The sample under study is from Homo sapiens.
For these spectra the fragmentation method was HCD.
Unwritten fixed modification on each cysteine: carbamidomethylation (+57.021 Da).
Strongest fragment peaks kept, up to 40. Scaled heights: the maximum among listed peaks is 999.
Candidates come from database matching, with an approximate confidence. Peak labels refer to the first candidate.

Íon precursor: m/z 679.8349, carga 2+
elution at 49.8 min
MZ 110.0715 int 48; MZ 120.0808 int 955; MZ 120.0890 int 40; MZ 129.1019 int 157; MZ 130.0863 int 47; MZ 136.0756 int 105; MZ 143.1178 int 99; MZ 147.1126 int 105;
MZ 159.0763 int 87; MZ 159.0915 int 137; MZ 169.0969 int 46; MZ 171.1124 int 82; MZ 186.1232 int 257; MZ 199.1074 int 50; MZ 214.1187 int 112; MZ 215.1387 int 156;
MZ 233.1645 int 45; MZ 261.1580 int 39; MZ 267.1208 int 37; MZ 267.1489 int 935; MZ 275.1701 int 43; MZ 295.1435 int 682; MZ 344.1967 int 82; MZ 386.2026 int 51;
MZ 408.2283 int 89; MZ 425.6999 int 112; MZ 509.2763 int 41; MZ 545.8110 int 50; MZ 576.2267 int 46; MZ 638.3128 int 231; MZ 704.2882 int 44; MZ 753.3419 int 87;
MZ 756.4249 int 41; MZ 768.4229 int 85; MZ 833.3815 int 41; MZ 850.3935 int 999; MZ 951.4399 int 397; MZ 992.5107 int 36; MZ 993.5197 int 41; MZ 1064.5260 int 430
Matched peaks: immonium F = 120.0808, y1-18 = 129.1019, y1-17 = 130.0863, y1 = 147.1126, internal TP-28 = 171.1124, internal TP = 199.1074, internal LT = 215.1387, internal FL-28 = 233.1645, internal FL = 261.1580, a2 = 267.1489, y2 = 275.1701, b2 = 295.1435, y3-18 = 386.2026, b3 = 408.2283, y7^2+ = 425.6999, b4 = 509.2763, internal PDSFE = 576.2267, y5 = 638.3128, internal PDSFEQ = 704.2882, y6 = 753.3419, y7 = 850.3935, y8 = 951.4399, y9 = 1064.5260
Putative IDs:
#1 FFLTPDSFEQK 99%
PTMs: none
Formula: C65H91N13O19
Calculated mass: 1357.6554 Da
Error: -0.1 ppm
Matched intensity: 81%
Protein match: Alpha-parvin (PARVA, Q9NVD7)
Measured neutral mass: 1357.655 Da
Order not fixed by the main ion series: S7-E9